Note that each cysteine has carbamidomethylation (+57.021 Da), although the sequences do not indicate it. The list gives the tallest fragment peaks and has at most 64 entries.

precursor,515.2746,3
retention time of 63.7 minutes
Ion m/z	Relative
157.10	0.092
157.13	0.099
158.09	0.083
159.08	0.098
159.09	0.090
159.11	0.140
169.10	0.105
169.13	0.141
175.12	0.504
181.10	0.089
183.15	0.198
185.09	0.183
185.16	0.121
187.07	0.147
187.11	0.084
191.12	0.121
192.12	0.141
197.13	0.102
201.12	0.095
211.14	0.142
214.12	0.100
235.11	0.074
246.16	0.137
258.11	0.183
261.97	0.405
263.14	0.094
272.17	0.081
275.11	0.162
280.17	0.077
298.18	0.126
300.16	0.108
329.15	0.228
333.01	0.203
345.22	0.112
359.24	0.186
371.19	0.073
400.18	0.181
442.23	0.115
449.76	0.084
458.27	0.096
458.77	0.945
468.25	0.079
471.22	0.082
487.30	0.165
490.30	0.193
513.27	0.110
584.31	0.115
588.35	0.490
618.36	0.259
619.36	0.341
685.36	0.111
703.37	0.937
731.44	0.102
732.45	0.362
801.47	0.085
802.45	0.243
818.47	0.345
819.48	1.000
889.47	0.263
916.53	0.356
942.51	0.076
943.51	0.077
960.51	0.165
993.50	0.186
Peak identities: [(175.12, "y(1) +R"), (246.16, "y(2) +A"), (359.24, "y(3) +L"), (487.30, "y(4) +Q"), (588.35, "y(5) +T"), (703.37, "y(6) +D"), (802.45, "y(7) +V"), (889.47, "y(8) +S"), (960.51, "y(9) +A"), (371.19, "b(4)"), (442.23, "b(5) +A"), (513.27, "b(6) +A"), (584.31, "b(7) +A"), (158.09, "y(1)-17"), (685.36, "y(6)-18"), (942.51, "y(9)-18"), (214.12, "internal AAA"), (258.11, "internal DAA"), (300.16, "internal AID"), (329.15, "internal DAAA"), (943.51, "y(9)-18 iso1")]
Peptide matches: {"AAIDAAAASVDTQLAR": "99%"}
Formula: C64H110N20O24; Calculated monoisotopic mass: 1542.8002 Da; Share of listed intensity explained: 35%; Backbone bonds with an ion: 12 of 15; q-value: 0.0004; Protein: Photolyase/cryptochrome alpha/beta domain-containing protein (CHLRE_13g586350v5, A0A2K3D0R8); Order not fixed by the main ion series: A1-D4
Apparently also in the isolation window: LPSIQTLTR [z=2] - b(2) 211.14, b(3) 298.18, y(4) 490.30, y(5) 618.36, y(6) 731.44, y(7) 818.47

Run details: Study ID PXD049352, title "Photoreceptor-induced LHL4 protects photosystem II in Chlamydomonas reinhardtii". The sample analysed here came from Chlamydomonas reinhardtii. Digestion of the proteins employed trypsin. Source instrument: Orbitrap Exploris 480.